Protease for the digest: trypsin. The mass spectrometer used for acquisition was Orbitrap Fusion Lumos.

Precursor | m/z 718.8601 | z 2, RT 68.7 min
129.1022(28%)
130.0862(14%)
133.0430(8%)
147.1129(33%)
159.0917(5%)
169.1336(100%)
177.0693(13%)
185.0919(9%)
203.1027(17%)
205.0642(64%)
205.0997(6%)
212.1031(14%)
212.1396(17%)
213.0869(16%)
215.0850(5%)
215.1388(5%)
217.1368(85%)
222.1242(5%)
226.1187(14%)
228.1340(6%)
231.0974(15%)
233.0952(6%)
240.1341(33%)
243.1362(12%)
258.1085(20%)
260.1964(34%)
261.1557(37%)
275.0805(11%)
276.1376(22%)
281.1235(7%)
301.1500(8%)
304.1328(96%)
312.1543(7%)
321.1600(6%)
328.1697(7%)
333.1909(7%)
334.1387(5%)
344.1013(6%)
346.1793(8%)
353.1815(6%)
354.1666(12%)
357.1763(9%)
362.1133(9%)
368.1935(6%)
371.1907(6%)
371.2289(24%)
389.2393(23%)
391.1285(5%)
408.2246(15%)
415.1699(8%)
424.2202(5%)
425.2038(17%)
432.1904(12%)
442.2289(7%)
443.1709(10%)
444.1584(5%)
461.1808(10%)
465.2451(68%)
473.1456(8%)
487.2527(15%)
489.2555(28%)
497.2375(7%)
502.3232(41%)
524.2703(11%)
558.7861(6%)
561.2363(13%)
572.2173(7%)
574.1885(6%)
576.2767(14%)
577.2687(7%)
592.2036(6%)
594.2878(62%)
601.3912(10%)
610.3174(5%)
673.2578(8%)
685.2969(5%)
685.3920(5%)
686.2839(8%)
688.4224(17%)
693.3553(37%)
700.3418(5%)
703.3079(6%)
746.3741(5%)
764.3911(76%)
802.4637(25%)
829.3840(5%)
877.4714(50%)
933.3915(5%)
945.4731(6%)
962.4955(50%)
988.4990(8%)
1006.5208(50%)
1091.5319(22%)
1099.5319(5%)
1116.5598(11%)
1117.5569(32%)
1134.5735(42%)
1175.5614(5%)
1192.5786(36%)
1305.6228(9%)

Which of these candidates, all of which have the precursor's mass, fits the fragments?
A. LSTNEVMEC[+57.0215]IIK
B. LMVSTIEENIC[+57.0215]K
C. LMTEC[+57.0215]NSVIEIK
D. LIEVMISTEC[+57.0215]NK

C, that is, LMTEC[+57.0215]NSVIEIK. Matched b and y ions: 2 for A, 2 for B, 11 for C and 2 for D.

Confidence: 99%
Annotated peaks:
a2	217.1368
y8	962.4955
y4	502.3232
y10	1192.5786
y2	260.1964
y1	147.1129
y1-H2O	129.1022
y7	802.4637
y3-H2O	371.2289
y3	389.2393
y9	1091.5319
y6	688.4224
y1-NH3	130.0862
y5	601.3912
internal C[+57.0215]NSV	461.1808
internal C[+57.0215]NS	362.1133
y11-H2O	1305.6228
internal NSV	301.1500
b3	346.1793
imm(C(cam))	133.0430
b3-H2O	328.1697
internal C[+57.0215]NS-H2O	344.1013
y8-NH3	945.4731
y10-NH3	1175.5614
internal TEC[+57.0215]	391.1285
Probable co-eluting peptide: M[+15.9949]GVQEIAVEGFNK [z=2] - b2 205.0642, y2 261.1557, b3 304.1328, y3 408.2246, b4 432.1904, y4 465.2451, b5 561.2363, y5 594.2878, y6 693.3553, y7 764.3911, y8 877.4714, y9 1006.5208, y10 1134.5735